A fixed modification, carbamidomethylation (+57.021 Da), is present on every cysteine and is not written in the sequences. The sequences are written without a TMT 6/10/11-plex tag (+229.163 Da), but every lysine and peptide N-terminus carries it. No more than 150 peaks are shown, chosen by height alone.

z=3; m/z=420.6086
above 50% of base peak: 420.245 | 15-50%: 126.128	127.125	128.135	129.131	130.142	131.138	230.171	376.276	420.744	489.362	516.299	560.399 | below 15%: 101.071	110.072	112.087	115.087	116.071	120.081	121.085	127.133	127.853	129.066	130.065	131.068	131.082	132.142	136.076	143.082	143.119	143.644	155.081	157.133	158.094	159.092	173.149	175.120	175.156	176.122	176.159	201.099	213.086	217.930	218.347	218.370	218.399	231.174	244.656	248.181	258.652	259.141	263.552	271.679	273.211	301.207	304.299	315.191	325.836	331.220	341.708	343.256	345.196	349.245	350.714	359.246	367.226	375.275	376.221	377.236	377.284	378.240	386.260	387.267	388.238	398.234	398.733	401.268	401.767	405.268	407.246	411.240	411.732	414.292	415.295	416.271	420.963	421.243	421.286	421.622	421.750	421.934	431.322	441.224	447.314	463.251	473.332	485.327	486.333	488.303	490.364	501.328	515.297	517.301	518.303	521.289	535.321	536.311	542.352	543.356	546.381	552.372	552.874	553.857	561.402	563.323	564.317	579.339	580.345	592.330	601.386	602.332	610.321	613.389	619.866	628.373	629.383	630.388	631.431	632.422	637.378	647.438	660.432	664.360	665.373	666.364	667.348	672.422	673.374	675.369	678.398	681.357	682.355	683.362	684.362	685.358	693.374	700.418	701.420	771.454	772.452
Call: TGQLAAIK
Conf.: high, 99%
Calculated mass: 1258.8015 Da
Precursor error: +2.0 ppm
Explained intensity: 42%
Bond coverage: 7 of 7
Measured neutral mass: 1258.804 Da
Stretches of unproven order: none
Marked peaks: 101.071 immonium Q, 126.128 reporter, 127.125 reporter, 127.133 reporter, 128.135 reporter, 129.131 reporter, 130.142 reporter, 131.138 reporter, 132.142 reporter isotope, 230.171 tag ion, 231.174 tag ion isotope, 331.220 b(1), 359.246 y(1)-NH3, 376.276 y(1), 388.238 b(2), 488.303 a(3), 489.362 y(2), 490.364 y(2) isotope, 516.299 b(3), 517.301 b(3) isotope, 518.303 b(3) 2nd isotope, 560.399 y(3), 561.402 y(3) isotope, 601.386 a(4), 629.383 b(4), 630.388 b(4) isotope, 631.431 y(4), 672.422 a(5), 700.418 b(5), 701.420 b(5) isotope, 771.454 b(6), 772.452 b(6) isotope

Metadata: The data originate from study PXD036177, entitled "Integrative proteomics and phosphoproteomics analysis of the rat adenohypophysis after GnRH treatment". The sample was sourced from Rattus norvegicus. Protease for the digest: trypsin. Run on Q Exactive HF, fragmented with HCD.